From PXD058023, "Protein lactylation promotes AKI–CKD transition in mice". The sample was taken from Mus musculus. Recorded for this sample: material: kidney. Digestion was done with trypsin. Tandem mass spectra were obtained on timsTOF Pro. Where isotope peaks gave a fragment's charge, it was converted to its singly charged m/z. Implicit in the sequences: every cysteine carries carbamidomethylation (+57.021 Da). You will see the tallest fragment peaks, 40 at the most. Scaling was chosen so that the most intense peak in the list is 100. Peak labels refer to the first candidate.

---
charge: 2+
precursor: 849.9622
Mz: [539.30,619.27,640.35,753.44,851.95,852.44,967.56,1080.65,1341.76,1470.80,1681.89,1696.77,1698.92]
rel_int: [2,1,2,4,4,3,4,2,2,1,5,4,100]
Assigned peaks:
y4	539.30
y5	640.35
y6	753.44
y7	967.56
y8	1080.65
y10	1341.76
y11	1470.80
b5	619.27
precursor	1698.92
Best match: VEENFLK[hydroxyisobutyryl]LTHVQR
Est. probability: 40%
Also possible: other (60%)